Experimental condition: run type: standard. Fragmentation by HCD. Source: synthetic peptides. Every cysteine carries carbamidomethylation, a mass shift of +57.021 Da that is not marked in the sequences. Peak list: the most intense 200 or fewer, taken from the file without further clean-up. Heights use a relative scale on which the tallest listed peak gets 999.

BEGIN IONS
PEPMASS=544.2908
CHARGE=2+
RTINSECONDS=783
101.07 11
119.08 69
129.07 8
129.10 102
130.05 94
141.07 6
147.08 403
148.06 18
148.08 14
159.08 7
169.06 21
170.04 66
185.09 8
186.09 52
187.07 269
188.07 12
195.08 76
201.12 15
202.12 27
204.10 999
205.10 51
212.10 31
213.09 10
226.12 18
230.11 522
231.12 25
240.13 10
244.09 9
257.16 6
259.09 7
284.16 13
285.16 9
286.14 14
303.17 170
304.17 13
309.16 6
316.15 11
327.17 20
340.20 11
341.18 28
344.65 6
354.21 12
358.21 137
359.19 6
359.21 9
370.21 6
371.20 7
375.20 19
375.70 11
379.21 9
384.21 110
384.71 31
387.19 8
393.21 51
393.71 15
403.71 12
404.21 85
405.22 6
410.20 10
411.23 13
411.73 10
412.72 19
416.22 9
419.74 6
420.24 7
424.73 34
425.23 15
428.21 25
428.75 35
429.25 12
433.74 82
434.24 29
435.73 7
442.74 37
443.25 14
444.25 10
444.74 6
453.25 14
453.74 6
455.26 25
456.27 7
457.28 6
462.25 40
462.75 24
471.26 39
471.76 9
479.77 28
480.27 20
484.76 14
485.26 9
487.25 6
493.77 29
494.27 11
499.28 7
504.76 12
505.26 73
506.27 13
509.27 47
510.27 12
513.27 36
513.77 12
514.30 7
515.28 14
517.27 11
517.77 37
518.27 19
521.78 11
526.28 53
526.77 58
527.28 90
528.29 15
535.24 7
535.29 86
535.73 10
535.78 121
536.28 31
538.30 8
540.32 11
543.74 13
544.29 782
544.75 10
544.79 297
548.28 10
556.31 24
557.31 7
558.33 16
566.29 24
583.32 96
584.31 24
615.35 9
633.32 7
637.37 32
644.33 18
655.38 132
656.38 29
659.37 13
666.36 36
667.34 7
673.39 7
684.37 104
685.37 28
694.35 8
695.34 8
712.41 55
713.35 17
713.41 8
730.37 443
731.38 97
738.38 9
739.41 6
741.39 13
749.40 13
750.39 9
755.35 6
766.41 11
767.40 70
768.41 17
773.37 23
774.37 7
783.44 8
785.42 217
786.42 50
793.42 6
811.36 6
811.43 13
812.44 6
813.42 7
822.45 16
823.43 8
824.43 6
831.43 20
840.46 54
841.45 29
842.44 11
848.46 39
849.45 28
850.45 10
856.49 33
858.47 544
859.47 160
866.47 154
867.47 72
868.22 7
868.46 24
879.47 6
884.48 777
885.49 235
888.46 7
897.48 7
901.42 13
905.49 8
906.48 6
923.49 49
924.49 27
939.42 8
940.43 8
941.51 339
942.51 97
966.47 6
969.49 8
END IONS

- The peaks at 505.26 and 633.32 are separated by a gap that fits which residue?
  Taking the difference yields 128.06, in agreement with glutamine (Q), residue mass 128.06.

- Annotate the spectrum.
  147.08 (y1), 204.10 (y2), 303.17 (y3), 404.21 (y4), 505.26 (y5), 633.32 (y6), 730.37 (y7), 858.47 (y8), 493.77 (y9 2+), 230.11 (b2), 358.21 (b3), 455.26 (b4), 583.32 (b5), 684.37 (b6), 785.42 (b7), 393.21 (b7 2+), 884.48 (b8), 442.74 (b8 2+), 941.51 (b9), 471.26 (b9 2+), 129.07 (y1-H2O), 130.05 (y1-NH3), 186.09 (y2-H2O), 187.07 (y2-NH3), 285.16 (y3-H2O), 286.14 (y3-NH3), 387.19 (y4-NH3), 487.25 (y5-H2O), 713.35 (y7-NH3), 840.46 (y8-H2O), 841.45 (y8-NH3), 969.49 (y9-NH3), 484.76 (y9-H2O 2+), 212.10 (b2-H2O), 213.09 (b2-NH3), 340.20 (b3-H2O), 341.18 (b3-NH3), 566.29 (b5-NH3), 666.36 (b6-H2O), 667.34 (b6-NH3), 767.40 (b7-H2O), 384.21 (b7-H2O 2+), 866.47 (b8-H2O), 433.74 (b8-H2O 2+), 923.49 (b9-H2O), 462.25 (b9-H2O 2+), 202.12 (a2), 856.49 (a8), 535.29 (precursor-H2O 2+), 535.78 (precursor-NH3 2+), 544.29 (precursor 2+), 201.12 (int TV), 226.12 (int PQ), 257.16 (int QK), 309.16 (int PQT-H2O), 327.17 (int PQT), 354.21 (int QKP), 359.19 (int TTVG), 428.21 (int PQTT), 527.28 (int PQTTV), 101.07 (immonium Q), 148.08 (y1 isotope), 188.07 (y2-NH3 isotope), 205.10 (y2 isotope), 231.12 (b2 isotope), 304.17 (y3 isotope), 359.21 (b3 isotope), 384.71 (b7-H2O 2+ isotope), 393.71 (b7 2+ isotope), 405.22 (y4 isotope), 434.24 (b8-H2O 2+ isotope), 443.25 (b8 2+ isotope), 456.27 (b4 isotope), 462.75 (b9-H2O 2+ isotope), 471.76 (b9 2+ isotope), 485.26 (y9-H2O 2+ isotope), 494.27 (y9 2+ isotope), 506.27 (y5 isotope), 528.29 (int PQTTV isotope), 536.28 (precursor-NH3 2+ isotope), 544.79 (precursor 2+ isotope), 685.37 (b6 isotope), 731.38 (y7 isotope), 768.41 (b7-H2O isotope), 786.42 (b7 isotope), 859.47 (y8 isotope), 885.49 (b8 isotope), 942.51 (b9 isotope)

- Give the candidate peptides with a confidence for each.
  TQKPQTTVGQ - 0.99

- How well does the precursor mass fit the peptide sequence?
  Against the calculated m/z of 544.2907, the error is +0.1 ppm.